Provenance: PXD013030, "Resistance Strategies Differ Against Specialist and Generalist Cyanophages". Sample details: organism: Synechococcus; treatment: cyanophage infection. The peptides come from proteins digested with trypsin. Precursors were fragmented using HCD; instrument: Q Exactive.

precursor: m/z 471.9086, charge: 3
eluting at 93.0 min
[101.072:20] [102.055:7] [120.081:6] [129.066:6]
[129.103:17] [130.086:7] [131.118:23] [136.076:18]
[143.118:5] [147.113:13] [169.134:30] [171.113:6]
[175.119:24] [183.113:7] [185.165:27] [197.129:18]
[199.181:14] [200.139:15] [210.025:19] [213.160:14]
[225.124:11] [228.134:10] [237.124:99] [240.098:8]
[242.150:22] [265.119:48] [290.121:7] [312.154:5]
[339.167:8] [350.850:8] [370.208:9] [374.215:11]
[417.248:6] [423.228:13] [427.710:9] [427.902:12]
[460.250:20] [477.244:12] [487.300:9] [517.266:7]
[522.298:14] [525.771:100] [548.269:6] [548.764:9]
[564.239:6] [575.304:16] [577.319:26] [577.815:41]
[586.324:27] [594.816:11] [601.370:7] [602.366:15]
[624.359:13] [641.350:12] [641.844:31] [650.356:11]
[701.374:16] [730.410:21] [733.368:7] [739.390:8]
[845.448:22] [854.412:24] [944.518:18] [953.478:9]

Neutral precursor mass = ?
From (m/z − 1.00728) × 3 we get 1412.704 Da.

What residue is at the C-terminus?
Residue: arginine (R).

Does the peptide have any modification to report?
No modifications to list.

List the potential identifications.
1. TYVPVDDHIAQR | very strong, 99%

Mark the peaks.
175.119 y1, 374.215 y3, 487.300 y4, 624.359 y5, 739.390 y6, 854.412 y7, 427.710 y7(2+), 953.478 y8, 477.244 y8(2+), 525.771 y9(2+), 350.850 y9(3+), 575.304 y10(2+), 265.119 b2, 237.124 a2, 312.154 internal PVD, 564.239 internal PVDDH, 101.072 imm(Q), 136.076 imm(Y)
Probable co-eluting peptide: IQQVVNELRGEK (3+, m/z 471.60): 147.113 y1, 242.150 b2, 370.208 b3, 602.366 y5, 845.448 y7, 944.518 y8